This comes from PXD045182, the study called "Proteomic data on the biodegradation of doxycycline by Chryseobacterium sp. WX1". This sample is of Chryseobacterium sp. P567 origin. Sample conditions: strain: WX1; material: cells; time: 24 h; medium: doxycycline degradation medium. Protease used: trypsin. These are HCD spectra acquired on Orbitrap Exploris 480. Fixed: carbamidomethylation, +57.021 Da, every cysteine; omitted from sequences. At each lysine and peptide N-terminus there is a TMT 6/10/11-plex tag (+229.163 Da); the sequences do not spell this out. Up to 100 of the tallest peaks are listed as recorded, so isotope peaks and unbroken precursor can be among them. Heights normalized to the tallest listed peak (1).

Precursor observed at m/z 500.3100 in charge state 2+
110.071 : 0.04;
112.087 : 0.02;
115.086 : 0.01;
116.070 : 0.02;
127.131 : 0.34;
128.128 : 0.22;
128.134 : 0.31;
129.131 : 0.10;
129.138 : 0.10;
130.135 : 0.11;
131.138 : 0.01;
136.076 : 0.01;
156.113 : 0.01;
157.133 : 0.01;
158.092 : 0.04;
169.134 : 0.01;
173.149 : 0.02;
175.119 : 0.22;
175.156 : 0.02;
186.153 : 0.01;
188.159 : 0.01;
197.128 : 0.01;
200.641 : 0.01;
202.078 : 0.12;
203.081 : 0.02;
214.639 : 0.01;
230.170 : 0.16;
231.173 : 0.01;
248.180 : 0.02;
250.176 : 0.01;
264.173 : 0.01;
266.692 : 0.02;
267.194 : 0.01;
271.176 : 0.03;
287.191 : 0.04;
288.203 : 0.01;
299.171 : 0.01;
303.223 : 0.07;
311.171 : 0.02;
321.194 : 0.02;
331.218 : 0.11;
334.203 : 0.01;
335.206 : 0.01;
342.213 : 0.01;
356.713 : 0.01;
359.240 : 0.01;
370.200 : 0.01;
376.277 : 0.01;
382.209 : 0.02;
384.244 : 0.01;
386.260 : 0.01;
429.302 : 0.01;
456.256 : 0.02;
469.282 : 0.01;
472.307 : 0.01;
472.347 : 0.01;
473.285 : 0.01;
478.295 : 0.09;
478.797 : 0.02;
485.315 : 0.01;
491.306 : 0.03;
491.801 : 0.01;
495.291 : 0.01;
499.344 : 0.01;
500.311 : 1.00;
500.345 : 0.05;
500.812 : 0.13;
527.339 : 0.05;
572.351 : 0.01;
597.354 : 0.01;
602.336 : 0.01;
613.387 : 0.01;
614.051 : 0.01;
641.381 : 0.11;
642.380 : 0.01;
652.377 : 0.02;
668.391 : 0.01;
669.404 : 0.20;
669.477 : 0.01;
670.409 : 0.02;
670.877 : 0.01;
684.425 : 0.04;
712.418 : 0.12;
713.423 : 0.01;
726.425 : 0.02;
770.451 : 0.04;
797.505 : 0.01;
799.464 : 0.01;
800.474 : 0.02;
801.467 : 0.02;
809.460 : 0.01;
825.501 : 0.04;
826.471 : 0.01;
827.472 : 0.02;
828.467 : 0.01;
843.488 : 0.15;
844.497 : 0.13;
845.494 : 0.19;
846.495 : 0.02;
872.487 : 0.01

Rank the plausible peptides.
TPVNALR, confident

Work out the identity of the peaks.
y1 at 175.119 | y2 at 288.203 | y3 at 359.240 | y4 at 473.285 | y5 at 572.351 | y6 at 669.404 | b1 at 331.218 | b3 at 527.339 | b4 at 641.381 | b5 at 712.418 | b6 at 825.501 | y1-NH3 at 158.092 | y2-NH3 at 271.176 | y3-NH3 at 342.213 | y4-NH3 at 456.256 | y6-NH3 at 652.377 | a1 at 303.223 | a4 at 613.387 | a5 at 684.425 | a6 at 797.505 | parent-H2O 2+ at 491.306 | parent-NH3 2+ at 491.801 | parent 2+ at 500.311 | int(PV-CO) at 169.134 | int(PV) at 197.128 | int(NAL) at 299.171 | int(PVN) at 311.171 | int(PVNA) at 382.209 | int(PVNAL) at 495.291 | immonium R-NH3 at 112.087 | tag ion at 230.170 | tag reporter at 127.131 | tag reporter at 128.128 | tag reporter at 128.134 | tag reporter at 129.131 | tag reporter at 129.138 | tag reporter at 130.135 | tag reporter at 131.138 | tag ion isotope at 231.173 | parent 2+ isotope at 500.812 | b4 isotope at 642.380 | y6 isotope at 670.409 | b5 isotope at 713.423

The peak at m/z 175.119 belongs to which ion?
m/z 175.119 is identified as y1, representing the last residue (R), charge 1+.

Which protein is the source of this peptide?
Secretion system C-terminal sorting domain-containing protein (AOB46_07415, A0A0N0ZXQ9, Chryseobacterium indologenes), residues 427 to 433 (shared; other genes: 2).

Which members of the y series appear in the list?
y1, y2, y3, y4, y5 and y6.

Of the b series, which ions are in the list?
b1, b3, b4, b5 and b6.